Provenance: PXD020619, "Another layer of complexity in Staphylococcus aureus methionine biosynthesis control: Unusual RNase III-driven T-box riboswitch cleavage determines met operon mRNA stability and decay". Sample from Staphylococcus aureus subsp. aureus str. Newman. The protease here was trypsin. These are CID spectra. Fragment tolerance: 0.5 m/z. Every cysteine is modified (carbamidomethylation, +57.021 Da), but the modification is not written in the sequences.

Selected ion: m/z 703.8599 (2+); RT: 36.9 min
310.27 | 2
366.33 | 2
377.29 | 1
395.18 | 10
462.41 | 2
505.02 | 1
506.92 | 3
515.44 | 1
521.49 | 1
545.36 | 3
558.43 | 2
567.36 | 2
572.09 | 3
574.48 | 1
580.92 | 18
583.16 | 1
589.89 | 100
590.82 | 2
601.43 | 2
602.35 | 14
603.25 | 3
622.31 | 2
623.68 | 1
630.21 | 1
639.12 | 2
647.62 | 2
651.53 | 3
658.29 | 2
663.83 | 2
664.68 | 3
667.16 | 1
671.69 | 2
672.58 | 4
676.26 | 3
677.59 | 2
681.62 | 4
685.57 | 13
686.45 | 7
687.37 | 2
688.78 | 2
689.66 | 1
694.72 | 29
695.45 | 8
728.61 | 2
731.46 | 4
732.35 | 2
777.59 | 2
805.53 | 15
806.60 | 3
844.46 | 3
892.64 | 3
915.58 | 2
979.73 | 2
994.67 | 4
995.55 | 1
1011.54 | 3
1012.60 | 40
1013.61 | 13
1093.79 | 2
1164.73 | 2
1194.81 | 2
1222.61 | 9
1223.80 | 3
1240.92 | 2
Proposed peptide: LDR[Label:13C(6)15N(4)]PAIESSNER[Label:13C(6)15N(4)]
ID confidence: confident, 99%
Modified residues: a heavy SILAC label on R3 and a heavy SILAC label on R12
Elemental formula: C44[13C]12H95N11[15N]8O22
Mass error: -0.9 ppm
Bond coverage: 8 of 11
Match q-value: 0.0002
Taxon: Staphylococcus aureus
Peaks accounted for:
366.33: y6 2+
395.18: b3
506.92: y9 2+
545.36: b5-H2O
580.92: y10-H2O 2+
589.89: y10 2+
602.35: y5
603.25: y5 isotope
694.72: p-H2O 2+
731.46: y6
732.35: y6 isotope
777.59: a7
805.53: b7
806.60: b7 isotope
844.46: y7
892.64: b8
915.58: y8
994.67: y9-H2O
1012.60: y9
1013.61: y9 isotope
1222.61: b11
1223.80: b11 isotope